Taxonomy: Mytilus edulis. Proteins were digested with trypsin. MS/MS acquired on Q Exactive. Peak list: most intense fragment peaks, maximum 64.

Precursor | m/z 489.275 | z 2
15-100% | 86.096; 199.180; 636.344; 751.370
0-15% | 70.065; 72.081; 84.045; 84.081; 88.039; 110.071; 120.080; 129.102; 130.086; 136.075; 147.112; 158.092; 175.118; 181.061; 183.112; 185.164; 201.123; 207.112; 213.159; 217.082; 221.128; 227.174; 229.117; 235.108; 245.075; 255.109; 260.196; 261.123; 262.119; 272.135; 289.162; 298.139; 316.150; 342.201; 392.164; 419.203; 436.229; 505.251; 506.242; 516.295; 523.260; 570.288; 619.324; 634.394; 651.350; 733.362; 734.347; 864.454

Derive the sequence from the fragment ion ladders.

The 2+ precursor at m/z 489.275 corresponds to a neutral mass of 976.535 Da.

y series, C-terminal end first, starting from the mass of water plus a proton (19.018):
y1 175.118: +156.100 = R
y2 289.162: +114.044 = N
y3 436.229: +147.067 = F
y4 523.260: +87.031 = S
y5 636.344: +113.084 = L/I
y6 751.370: +115.026 = D
y7 864.454: +113.084 = L/I
Beyond the last y ion, up to the whole peptide (MH+): 113.09 = L/I

b ladder, starting at 1.007 for a proton, read from the N-terminus:
b2 227.174: +226.167 = perhaps L/I + L/I
b3 342.201: +115.027 = D

Matched peptide: LLDLSFNR. Calculated mass: 976.534 Da. The mass differences alone cannot distinguish L from I.

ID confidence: secure
Ions assigned: {"imm L/I": 86.096, "imm D": 88.039, "imm F": 120.080, "y1-NH3": 158.092, "y1": 175.118, "internal LS-H2O": 183.112, "a2": 199.180, "internal LS": 201.123, "internal SF-CO": 207.112, "b2": 227.174, "internal LD": 229.117, "internal SF": 235.108, "internal FN": 262.119, "y2-NH3": 272.135, "y2": 289.162, "internal DLS-H2O": 298.139, "internal DLS": 316.150, "b3": 342.201, "y3-NH3": 419.203, "y3": 436.229, "y4-H2O": 505.251, "y4": 523.260, "y5": 636.344, "y6-H2O": 733.362, "y6-NH3": 734.347, "y6": 751.370, "y7": 864.454}